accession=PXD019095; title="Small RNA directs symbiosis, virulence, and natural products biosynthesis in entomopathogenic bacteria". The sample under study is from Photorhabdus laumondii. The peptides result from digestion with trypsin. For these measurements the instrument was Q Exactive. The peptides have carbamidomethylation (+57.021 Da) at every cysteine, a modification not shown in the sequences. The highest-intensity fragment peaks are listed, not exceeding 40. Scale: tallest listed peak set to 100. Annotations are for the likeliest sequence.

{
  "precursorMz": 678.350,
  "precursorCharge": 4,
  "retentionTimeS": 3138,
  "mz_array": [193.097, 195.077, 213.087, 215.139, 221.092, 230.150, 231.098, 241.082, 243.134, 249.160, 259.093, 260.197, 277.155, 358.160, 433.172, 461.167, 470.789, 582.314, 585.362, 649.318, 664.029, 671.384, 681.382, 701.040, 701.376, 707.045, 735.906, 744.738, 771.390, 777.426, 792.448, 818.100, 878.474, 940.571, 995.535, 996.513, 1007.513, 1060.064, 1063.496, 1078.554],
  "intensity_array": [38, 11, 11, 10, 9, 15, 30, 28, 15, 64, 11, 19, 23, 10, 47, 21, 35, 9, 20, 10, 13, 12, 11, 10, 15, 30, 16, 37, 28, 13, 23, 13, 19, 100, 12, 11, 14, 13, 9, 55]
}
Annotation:
ion	m/z
internal-GY-CO	193.097
internal-IE-CO	215.139
internal-GY	221.092
internal-TK	230.150
a2	231.098
b2-H2O	241.082
internal-IE	243.134
b2	259.093
y2	260.197
internal-IED	358.160
b4-H2O	461.167
y8^2	470.789
internal-PELEL	582.314
y10^2	585.362
y17^3	664.029
y12^2	671.384
internal-PELELV	681.382
y18^3	707.045
y13^2	735.906
y19^3	744.738
y14^2	792.448
y21^3	818.100
y8	940.571
y17^2	995.535
y18^2	1060.064
Sequences that fit:
* EEGYIEDYKIEGDTKPELELVLK (fairly high, 90%)
Molecular formula: C122H192N26O43; Calculated mass: 2709.3637 Da; Bond coverage: 10 of 22; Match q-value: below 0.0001; Source protein: Small ribosomal subunit protein uS8 (rpsH, Q7MYG5); Neutral mass: 2709.371 Da; Order not shown by the fragments: G3-Y4, D7-K9, G12-D13, T14-K15, P16-V21, L22-K23
Probable second peptide in the scan: YIAETFLENVR [z=2] - b2 277.155, y6 777.426, y7 878.474, y8 1007.513, y9 1078.554